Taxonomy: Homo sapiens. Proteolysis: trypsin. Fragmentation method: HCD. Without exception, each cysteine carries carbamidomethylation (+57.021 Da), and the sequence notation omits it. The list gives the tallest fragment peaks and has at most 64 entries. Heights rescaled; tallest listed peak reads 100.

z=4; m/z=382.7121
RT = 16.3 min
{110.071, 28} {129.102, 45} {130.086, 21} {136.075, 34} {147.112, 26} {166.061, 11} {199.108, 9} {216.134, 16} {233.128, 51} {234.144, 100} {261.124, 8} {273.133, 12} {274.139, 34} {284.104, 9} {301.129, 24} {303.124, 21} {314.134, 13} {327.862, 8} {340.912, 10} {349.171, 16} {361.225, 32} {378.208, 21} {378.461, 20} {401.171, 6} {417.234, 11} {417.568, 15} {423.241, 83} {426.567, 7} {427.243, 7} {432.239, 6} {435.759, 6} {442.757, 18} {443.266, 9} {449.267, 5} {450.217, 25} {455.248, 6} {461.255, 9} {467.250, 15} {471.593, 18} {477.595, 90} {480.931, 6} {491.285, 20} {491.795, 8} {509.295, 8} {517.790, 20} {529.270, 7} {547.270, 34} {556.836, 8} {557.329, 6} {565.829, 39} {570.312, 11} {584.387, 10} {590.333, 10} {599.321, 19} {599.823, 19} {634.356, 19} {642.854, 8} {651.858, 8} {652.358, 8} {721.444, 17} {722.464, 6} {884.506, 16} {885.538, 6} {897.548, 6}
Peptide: PYHIRVSKPTDSK
Confidence: very strong
Modifications: none; Chemical formula: C68H110N20O20; Monoisotopic mass: 1526.8205 Da; Intensity explained: 69%; Backbone bonds with an ion: 10 of 12; Taxon: Homo sapiens; Neutral mass: 1526.819 Da; Order taken from the database: R5-S7
Fragment ions:
| m/z | ion |
|---|---|
| 110.07 | Imm-H |
| 129.10 | y1-H2O |
| 130.09 | y1-NH3 |
| 136.08 | Imm-Y |
| 147.11 | y1 |
| 199.11 | int. PT |
| 216.13 | y2-H2O |
| 233.13 | a2 |
| 234.14 | y2 |
| 261.12 | b2 |
| 273.13 | int. YH-CO |
| 274.14 | y5²⁺ |
| 301.13 | int. YH |
| 314.13 | int. PTD |
| 327.86 | b8³⁺ |
| 349.17 | y3 |
| 378.21 | parent-H2O⁴⁺ |
| 378.46 | parent-NH3⁴⁺ |
| 423.24 | y11³⁺ |
| 427.24 | b7²⁺ |
| 432.24 | b11³⁺ |
| 450.22 | y4 |
| 477.60 | y12³⁺ |
| 491.29 | b8²⁺ |
| 509.30 | y9²⁺ |
| 529.27 | y5-H2O |
| 547.27 | y5 |
| 565.83 | y10²⁺ |
| 570.31 | int. YHIR |
| 590.33 | b10²⁺ |
| 634.36 | y11²⁺ |